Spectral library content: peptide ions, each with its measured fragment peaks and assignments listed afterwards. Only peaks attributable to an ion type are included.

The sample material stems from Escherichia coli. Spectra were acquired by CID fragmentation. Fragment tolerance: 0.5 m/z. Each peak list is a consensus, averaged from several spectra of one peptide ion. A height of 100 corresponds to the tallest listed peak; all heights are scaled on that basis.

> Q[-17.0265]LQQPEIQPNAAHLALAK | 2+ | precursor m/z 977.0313
<pre>
353.20 : 18% b3
402.30 : 4% y4
481.10 : 21% b4
482.30 : 4% b4 iso1
515.40 : 4% y5
578.30 : 4% b5
652.40 : 7% y6
690.20 : 3% b6-NH3
707.10 : 16% b6
708.20 : 4% b6 iso1
723.30 : 6% y7
737.10 : 69% y14 2+
792.30 : 25% a7
801.00 : 3% y15 2+
803.20 : 3% b7-NH3
820.10 : 12% b7
821.20 : 4% b7 iso1
859.40 : 10% b16-H2O 2+
987.50 : 3% y10-H2O
1005.50 : 100% y10
1006.50 : 43% y10 iso1
1115.50 : 9% y11-H2O
1116.50 : 34% y11-NH3
1117.50 : 16% y11-NH3 iso1
1133.40 : 35% y11
1134.50 : 17% y11 iso1
1246.50 : 16% y12
1247.60 : 9% y12 iso1
1375.50 : 3% y13
1438.40 : 4% b13
1455.60 : 3% y14-NH3
1472.70 : 38% y14
1473.70 : 26% y14 iso1
1551.60 : 6% b14
1552.70 : 4% b14 iso1
1622.70 : 6% b15
1623.50 : 4% b15 iso1
1735.70 : 7% b16
1736.60 : 6% b16 iso1
1806.60 : 5% b17
</pre>
Assignment confidence: very strong